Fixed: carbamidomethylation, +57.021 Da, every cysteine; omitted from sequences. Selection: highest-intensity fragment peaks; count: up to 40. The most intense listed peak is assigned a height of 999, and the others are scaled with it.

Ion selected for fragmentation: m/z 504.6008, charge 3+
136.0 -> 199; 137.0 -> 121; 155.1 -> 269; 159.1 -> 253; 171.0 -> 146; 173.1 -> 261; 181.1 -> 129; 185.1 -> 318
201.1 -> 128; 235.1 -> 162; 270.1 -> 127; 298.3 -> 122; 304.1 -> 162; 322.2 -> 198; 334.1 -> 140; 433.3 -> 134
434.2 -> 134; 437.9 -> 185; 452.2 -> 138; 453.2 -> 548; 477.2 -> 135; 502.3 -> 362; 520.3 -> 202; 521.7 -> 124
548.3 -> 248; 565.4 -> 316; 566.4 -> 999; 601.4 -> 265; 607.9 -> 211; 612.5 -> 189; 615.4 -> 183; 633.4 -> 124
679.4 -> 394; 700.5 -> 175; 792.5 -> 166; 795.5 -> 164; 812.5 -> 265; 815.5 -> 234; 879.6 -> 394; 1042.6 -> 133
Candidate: EAPTAYSLLIMHR[+10.0083], probability 0.99
Formula: C61[13C]6H108N14[15N]4O19S | Calculated monoisotopic mass: 1510.7842 Da | Intensity explained: 50% | Bonds covered: 10 of 12 | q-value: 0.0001 | Taxon: Homo sapiens | Neutral mass: 1510.781 Da | Order not fixed by the main ion series: E1-A2, T4-A5
Annotated peaks: 185.1 is y1 | 322.2 is y2 | 453.2 is y3 | 566.4 is y4 | 679.4 is y5 | 792.5 is y6 | 879.6 is y7 | 1042.6 is y8 | 607.9 is y10++ | 201.1 is b2 | 298.3 is b3 | 633.4 is b6 | 452.2 is b5-H2O | 173.1 is a2 | 548.3 is y4-H2O or y9-H2O++ | 136.0 is immonium Y

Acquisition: The analysed material came from Homo sapiens. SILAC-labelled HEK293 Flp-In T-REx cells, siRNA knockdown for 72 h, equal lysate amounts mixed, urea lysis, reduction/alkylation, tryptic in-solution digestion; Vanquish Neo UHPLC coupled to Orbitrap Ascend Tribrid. Digest: trypsin. Note that the data were acquired on Orbitrap Ascend with HCD fragmentation. MS2 resolution: low (0.5 m/z tolerance).